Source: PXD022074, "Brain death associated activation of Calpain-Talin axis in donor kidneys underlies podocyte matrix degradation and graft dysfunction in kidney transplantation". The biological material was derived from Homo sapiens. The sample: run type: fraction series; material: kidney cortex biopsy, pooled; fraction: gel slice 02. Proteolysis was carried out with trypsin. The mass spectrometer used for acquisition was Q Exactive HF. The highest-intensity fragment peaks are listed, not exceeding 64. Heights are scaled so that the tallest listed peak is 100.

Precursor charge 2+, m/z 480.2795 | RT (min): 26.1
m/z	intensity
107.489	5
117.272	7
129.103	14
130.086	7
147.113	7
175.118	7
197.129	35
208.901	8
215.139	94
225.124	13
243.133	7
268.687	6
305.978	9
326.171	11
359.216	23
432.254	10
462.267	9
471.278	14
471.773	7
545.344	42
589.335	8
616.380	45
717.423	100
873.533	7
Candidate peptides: {"ELTALREK": "99%"}
Modified residues: none | Calculated monoisotopic mass: 958.5447 Da | Error: -0.3 ppm | Bonds covered: 5 of 7 | Source protein: Microtubule-actin cross-linking factor 1, isoforms 1/2/3/4/5 (MACF1, Q9UPN3) | Position in protein: 3695-3702
Ions assigned: {"y1-H2O": 129.103, "y1-NH3": 130.086, "y1": 147.113, "a2": 215.139, "b2-H2O": 225.124, "b2": 243.133, "b3-H2O": 326.171, "y6++": 359.216, "y3": 432.254, "p-H2O++": 471.278, "y4": 545.344, "y5": 616.380, "y6": 717.423}